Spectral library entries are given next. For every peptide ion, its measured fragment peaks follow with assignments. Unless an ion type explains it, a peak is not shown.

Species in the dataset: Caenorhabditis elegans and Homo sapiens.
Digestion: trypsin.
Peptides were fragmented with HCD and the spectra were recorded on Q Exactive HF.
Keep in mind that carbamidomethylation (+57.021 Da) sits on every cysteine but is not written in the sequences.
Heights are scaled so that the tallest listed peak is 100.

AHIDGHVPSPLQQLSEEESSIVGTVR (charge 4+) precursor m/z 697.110
199.072	8	internal-SE-H2O
201.123	7	internal-LS
209.104	34	b2+
217.082	13	internal-SE
241.081	15	internal-EE-H2O
242.150	7	internal-LQ
257.124	7	internal-QQ
257.161	6	y2-NH3+
259.092	16	internal-EE
274.187	5	y2+
316.151	8	b6++
322.187	10	b3+
328.114	7	internal-SEE-H2O
339.203	12	internal-PLQ
346.124	10	internal-SEE
365.684	6	b7++
375.236	9	y3+
395.232	5	internal-PSPL
415.232	6	y4-NH3+
432.257	82	y4+
437.214	7	b4+
448.723	13	b9-H2O++
457.728	17	b9++
467.262	6	internal-PLQQ
497.252	5	b10-H2O++
506.256	6	b10++
523.287	7	internal-PSPLQ
531.326	100	y5+
562.797	26	b11++
603.299	7	y11++
626.827	33	b12++
631.297	23	b6+
644.410	27	y6+
651.348	9	internal-PSPLQQ
682.346	6	b13-NH3++
690.856	48	b13++
702.369	12	a7+
730.364	52	b7+
731.441	22	y7+
747.399	18	b14++
781.906	11	b15-H2O++
790.911	8	b15++
818.474	47	y8+
846.429	8	b16-H2O++
855.431	8	b16++
896.437	7	b9-H2O+
914.448	11	b9+
919.956	9	b17++
947.518	21	y9+
1076.561	16	y10+
1124.585	12	b11+
1205.607	9	y11+
1252.645	12	b12+
1292.634	16	y12+
Chance of being right: 0.99

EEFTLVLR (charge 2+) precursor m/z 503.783
72.081	13	Imm-V
74.061	5	Imm-T
84.045	14	Imm-E-H2O
86.097	100	Imm-L/I
102.055	15	a1+
112.087	6	Imm-R-NH3
120.081	54	Imm-F
158.093	11	y1-NH3+
175.119	34	y1+
231.095	7	a2+
259.092	5	b2+
288.202	7	y2+
387.270	8	y3+
500.353	8	y4+
601.408	8	y5+
748.475	7	y6+
Chance of being right: 0.99